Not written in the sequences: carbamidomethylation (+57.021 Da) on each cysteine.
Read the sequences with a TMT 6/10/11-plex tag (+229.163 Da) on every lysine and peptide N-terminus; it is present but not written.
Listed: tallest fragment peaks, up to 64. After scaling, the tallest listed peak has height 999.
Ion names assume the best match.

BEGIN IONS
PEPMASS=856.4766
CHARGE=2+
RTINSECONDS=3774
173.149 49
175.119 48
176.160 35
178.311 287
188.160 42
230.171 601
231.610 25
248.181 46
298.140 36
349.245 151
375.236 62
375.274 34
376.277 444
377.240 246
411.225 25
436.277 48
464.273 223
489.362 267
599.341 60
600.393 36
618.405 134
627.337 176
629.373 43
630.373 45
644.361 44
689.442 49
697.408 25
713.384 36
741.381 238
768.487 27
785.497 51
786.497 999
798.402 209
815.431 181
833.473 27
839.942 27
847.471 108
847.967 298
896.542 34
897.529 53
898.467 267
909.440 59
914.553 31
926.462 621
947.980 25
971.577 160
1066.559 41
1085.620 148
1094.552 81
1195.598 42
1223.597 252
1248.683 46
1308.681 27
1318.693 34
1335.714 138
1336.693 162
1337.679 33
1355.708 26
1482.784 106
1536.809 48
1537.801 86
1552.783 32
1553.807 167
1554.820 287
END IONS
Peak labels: 230.171 = intact tag; 298.140 = int(PAE); 349.245 = a1; 376.277 = y1; 377.240 = b1; 411.225 = int(PAEI); 436.277 = a2; 464.273 = b2; 489.362 = y2; 599.341 = a3; 600.393 = y3-H2O; 618.405 = y3; 627.337 = b3; 689.442 = y4; 713.384 = a4; 741.381 = b4; 768.487 = y5-H2O; 786.497 = y5; 798.402 = b5; 847.471 = parent-H2O^2; 847.967 = parent-NH3^2; 896.542 = y6-H2O; 897.529 = y6-NH3; 898.467 = a6; 909.440 = b6-NH3; 914.553 = y6; 926.462 = b6; 971.577 = y7; 1066.559 = a8; 1085.620 = y8; 1094.552 = b8; 1195.598 = a9; 1223.597 = b9; 1248.683 = y9; 1318.693 = y10-NH3; 1335.714 = y10
Candidate sequences:
  FSYNGQPAEIK | 0.99
Mods: only the fixed ones; Molecular formula: C73[13C]8H124N16[15N]2O22; Calculated monoisotopic mass: 1710.9347 Da; Mass error: +2.3 ppm; Share of listed intensity explained: 76%; Bond coverage: 10 of 10; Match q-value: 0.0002; Order not shown by the fragments: none

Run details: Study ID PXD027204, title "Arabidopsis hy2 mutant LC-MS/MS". Taxon: Arabidopsis thaliana. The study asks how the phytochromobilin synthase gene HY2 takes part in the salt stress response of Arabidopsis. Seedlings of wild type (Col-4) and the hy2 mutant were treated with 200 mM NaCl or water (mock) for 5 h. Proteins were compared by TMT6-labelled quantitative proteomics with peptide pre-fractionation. Sample details: strain: Col-4; material: seedlings; genotype: wild type; medium: half-strength Murashige and Skoog, 1% sucrose, agar; fraction: 5. Enzyme used for proteolysis: trypsin. Setup: Orbitrap Fusion Lumos, HCD.